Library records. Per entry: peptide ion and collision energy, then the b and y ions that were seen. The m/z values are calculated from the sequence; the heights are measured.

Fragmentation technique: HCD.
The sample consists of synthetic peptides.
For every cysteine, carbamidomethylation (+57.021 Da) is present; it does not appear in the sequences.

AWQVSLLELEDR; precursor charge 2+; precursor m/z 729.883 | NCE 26
175.119 [47] = y1
258.124 [452] = b2
290.146 [75] = y2
386.182 [552] = b3
387.703 [3] = y6 2+
419.188 [104] = y3
444.245 [2] = y7 2+
485.251 [163] = b4
487.761 [5] = y8 2+
532.273 [173] = y4
572.283 [53] = b5
601.325 [131] = y10 2+
661.315 [335] = y5
685.367 [49] = b6
694.364 [37] = y11 2+
774.399 [437] = y6
798.451 [52] = b7
887.483 [262] = y7
927.493 [31] = b8
974.515 [999] = y8
1040.578 [13] = b9
1073.584 [667] = y9
1169.620 [6] = b10
1201.642 [394] = y10

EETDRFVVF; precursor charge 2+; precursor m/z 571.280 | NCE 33
166.086 [999] = y1
259.092 [76] = b2
265.155 [339] = y2
389.672 [31] = b6 2+
439.206 [34] = b7 2+
631.268 [117] = b5
667.393 [47] = y5
778.337 [321] = b6
782.420 [65] = y6
877.405 [834] = b7
883.467 [371] = y7
976.473 [350] = b8
1012.510 [30] = y8

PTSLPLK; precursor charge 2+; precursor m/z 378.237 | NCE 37
147.113 [505] = y1
199.108 [124] = b2
260.197 [253] = y2
286.140 [191] = b3
357.250 [999] = y3
399.224 [187] = b4
470.334 [70] = y4
496.277 [24] = b5
557.366 [47] = y5
658.413 [101] = y6

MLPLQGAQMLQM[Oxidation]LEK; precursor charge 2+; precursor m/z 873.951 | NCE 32
147.113 [179] = y1
245.132 [287] = b2
276.155 [148] = y2
342.185 [191] = b3
389.239 [110] = y3
455.269 [51] = b4
518.762 [11] = y8 2+
536.275 [231] = y4
583.327 [80] = b5
640.349 [14] = b6
646.820 [171] = y11 2+
664.333 [260] = y5
703.363 [56] = y12 2+
711.386 [131] = b7
751.889 [999] = y13 2+
777.417 [247] = y6
808.431 [64] = y14 2+
839.444 [96] = b8
908.458 [288] = y7
970.485 [29] = b9
1036.517 [225] = y8
1083.569 [30] = b10
1107.554 [167] = y9
1164.575 [763] = y10
1211.628 [151] = b11
1292.634 [276] = y11
1405.718 [93] = y12
1502.771 [172] = y13

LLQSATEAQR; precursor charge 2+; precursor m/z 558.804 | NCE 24
175.119 [70] = y1
227.175 [486] = b2
302.656 [21] = y5 2+
303.178 [61] = y2
338.175 [12] = y6 2+
355.234 [321] = b3
374.215 [165] = y3
381.691 [2] = y7 2+
442.266 [76] = b4
445.720 [895] = y8 2+
502.262 [196] = y9 2+
503.257 [176] = y4
513.303 [78] = b5
604.305 [486] = y5
614.351 [21] = b6
675.342 [308] = y6
743.393 [11] = b7
762.374 [999] = y7
814.430 [10] = b8
890.433 [741] = y8
942.489 [11] = b9
1003.517 [38] = y9

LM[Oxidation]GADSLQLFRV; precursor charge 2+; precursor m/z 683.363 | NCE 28
261.127 [291] = b2
274.187 [143] = y2
318.148 [137] = b3
389.185 [69] = b4
421.256 [174] = y3
504.212 [54] = b5
524.793 [3] = y9 2+
534.340 [193] = y4
553.304 [4] = y10 2+
591.244 [22] = b6
624.824 [36] = b11 2+
626.821 [107] = y11 2+
662.398 [235] = y5
704.328 [19] = b7
775.482 [106] = y6
832.387 [27] = b8
862.515 [229] = y7
945.471 [15] = b9
977.541 [291] = y8
1048.579 [84] = y9
1092.539 [6] = b10
1105.600 [999] = y10
1252.635 [32] = y11